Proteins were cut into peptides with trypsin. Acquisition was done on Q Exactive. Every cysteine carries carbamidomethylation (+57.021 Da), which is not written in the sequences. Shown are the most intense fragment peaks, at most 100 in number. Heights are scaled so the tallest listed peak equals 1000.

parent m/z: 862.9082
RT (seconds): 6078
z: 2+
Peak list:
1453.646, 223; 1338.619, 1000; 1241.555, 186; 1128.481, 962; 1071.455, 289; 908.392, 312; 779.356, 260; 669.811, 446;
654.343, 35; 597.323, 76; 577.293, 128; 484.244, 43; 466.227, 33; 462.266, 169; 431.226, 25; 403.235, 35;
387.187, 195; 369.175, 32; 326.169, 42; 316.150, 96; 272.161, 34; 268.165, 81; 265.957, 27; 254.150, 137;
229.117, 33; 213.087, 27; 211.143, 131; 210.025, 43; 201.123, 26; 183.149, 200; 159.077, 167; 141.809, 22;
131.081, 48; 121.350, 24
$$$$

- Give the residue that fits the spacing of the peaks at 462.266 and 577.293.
  A difference of 115.027 is observed; it matches aspartate (D), residue mass 115.027.

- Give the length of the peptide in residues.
  Peptide length = 16 residues.

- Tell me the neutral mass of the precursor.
  Evaluating 2 × (m/z − 1.00728) gives 1723.802 Da.

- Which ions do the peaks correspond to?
  131.081	a2
159.077	b2
183.149	int PL-CO
201.123	int SI
211.143	int PL
213.087	int DP
229.117	int ID
254.150	b3-H2O
268.165	int PLG
272.161	b3
316.150	int SID
326.169	int IDP
369.175	b4-H2O
387.187	b4
431.226	int PLGY
462.266	y4
466.227	b5-H2O
484.244	b5
577.293	y5
597.323	b6
654.343	b7
669.811	y12^2+
779.356	y7
908.392	y8
1071.455	y9
1128.481	y10
1241.555	y11
1338.619	y12
1453.646	y13

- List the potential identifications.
  1. ASIDPLGYESDDSISR, probability 0.90